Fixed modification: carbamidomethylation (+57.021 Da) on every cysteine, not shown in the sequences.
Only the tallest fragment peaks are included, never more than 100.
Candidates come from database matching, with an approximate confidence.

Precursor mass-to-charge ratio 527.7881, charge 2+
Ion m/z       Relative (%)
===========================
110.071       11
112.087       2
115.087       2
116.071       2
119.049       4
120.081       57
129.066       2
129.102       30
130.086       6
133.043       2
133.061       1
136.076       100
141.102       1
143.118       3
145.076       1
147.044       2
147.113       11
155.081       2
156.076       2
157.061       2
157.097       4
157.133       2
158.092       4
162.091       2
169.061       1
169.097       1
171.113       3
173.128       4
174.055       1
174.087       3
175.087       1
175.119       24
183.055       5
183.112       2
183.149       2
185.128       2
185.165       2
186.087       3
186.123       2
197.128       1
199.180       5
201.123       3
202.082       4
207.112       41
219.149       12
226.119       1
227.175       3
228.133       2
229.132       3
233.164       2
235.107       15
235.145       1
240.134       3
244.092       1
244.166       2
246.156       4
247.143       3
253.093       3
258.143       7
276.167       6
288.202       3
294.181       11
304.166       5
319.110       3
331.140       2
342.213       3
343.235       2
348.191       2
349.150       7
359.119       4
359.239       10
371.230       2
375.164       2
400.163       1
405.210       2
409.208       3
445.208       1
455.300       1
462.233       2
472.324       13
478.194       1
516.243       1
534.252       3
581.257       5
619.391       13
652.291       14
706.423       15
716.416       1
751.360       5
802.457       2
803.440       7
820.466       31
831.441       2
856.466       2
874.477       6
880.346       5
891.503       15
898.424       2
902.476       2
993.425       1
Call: YANSFILAR
P(correct): 99%
Molecular formula: C49H75N13O13
Share of listed intensity explained: 62%
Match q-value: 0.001
Order not fixed by the main ion series: none
Annotated peaks: 175.119 -> y1, 246.156 -> y2, 359.239 -> y3, 472.324 -> y4, 619.391 -> y5, 706.423 -> y6, 820.466 -> y7, 891.503 -> y8, 235.107 -> b2, 349.150 -> b3, 158.092 -> y1-NH3, 229.132 -> y2-NH3, 342.213 -> y3-NH3, 455.300 -> y4-NH3, 802.457 -> y7-H2O, 803.440 -> y7-NH3, 874.477 -> y8-NH3, 331.140 -> b3-H2O, 207.112 -> a2, 157.133 -> LA-CO internal, 174.087 -> NS-CO internal, 185.128 -> LA internal, 186.087 -> AN internal, 199.180 -> IL-CO internal, 202.082 -> NS internal, 227.175 -> IL internal, 348.191 -> SFI internal, 462.233 -> NSFI internal, 112.087 -> imm(R-NH3), 120.081 -> imm(F), 136.076 -> imm(Y)

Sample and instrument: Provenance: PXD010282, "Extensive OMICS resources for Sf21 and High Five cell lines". The study covers Spodoptera frugiperda and Trichoplusia ni. Sample details: strain: Sf21; material: cells; extract: tryptic peptides, high pH reversed-phase prefractionated; method: MaxQuant Andromeda peak list, HCD FTMS. The protein sample was treated with trypsin for digestion. Where isotope peaks gave a fragment's charge, it was converted to its singly charged m/z.